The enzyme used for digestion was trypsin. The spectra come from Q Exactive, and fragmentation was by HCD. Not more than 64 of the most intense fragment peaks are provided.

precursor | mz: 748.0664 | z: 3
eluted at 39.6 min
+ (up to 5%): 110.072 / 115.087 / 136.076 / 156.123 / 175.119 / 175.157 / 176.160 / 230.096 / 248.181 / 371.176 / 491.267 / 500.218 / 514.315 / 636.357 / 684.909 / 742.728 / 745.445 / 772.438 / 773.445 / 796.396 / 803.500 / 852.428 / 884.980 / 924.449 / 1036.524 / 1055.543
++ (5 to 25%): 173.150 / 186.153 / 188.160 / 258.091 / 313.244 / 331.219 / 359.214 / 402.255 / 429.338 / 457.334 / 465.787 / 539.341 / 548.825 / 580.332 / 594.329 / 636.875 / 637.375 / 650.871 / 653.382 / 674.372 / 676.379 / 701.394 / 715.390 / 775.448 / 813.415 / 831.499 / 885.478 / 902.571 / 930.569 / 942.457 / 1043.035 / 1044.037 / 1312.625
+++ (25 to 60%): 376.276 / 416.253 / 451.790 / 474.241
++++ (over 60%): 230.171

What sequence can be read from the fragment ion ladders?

The precursor sits at m/z 748.0664 with charge 3+, so the neutral mass is 2241.177 Da.

y ladder, starting at 19.018 for water plus a proton, read from the C-terminus:
y1 376.276: +357.258 = K(+229.16)
y2 539.341: +163.065 = Y
y3 653.382: +114.041 = N
y4 813.415: +160.033 = C(+57.02)
y5 942.457: +129.042 = E
y6 1055.543: +113.086 = L/I
y8 1312.625: +257.082 = possibly C(+57.02) + P, or E + Q (order not shown)
MH+ minus the last y ion: 929.56 = a gap, left open

b series | from N-terminus | start H+ (1.007):
b1 359.214: +358.207 = E with the terminal +229.16
b2 474.241: +115.027 = a gap consistent with D
b3 831.499: +357.258 = K(+229.16)
b4 930.569: +99.070 = V

Together the steps give (+229.16)-E(115.027 Da)K(+229.16)V(257.082 Da)LEC(+57.02)NYK(+229.16), with each open stretch written as its mass. Leu and Ile weigh the same, so both are written L.

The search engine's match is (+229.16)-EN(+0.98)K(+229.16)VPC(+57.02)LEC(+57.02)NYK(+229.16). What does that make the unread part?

115.027 Da is N(+0.98), whose residues add up to 115.027.
257.082 Da is PC(+57.02), whose residues add up to 257.083.
The whole peptide comes to 2241.174 Da, against 2241.177 measured.

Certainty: 0.99
Marked peaks: 230.171 tag ion | 474.241 b2+ | 376.276 y1+ | 416.253 b3++ | 465.787 b4++ | 1312.625 y8+ | 539.341 y2+ | 831.499 b3+ | 813.415 y4+ | 594.329 b6++ | 653.382 y3+ | 930.569 b4+ | 942.457 y5+ | 359.214 b1+ | 258.091 PC(+57.02) internal | 902.571 a4+ | 715.390 b8++ | 429.338 K(+229.16)V-CO internal | 331.219 a1+ | 457.334 K(+229.16)V internal | 650.871 b7++ | 885.478 y10++ isotope | 884.980 y10++ | 1055.543 y6+ | 803.500 a3+ | 852.428 b10++ | 371.176 PC(+57.02)L internal | 230.096 PC(+57.02)-CO internal | 136.076 Y immonium | 924.449 y5-H2O+ | 500.218 PC(+57.02)LE internal | 514.315 b5++ | 636.357 y3-NH3+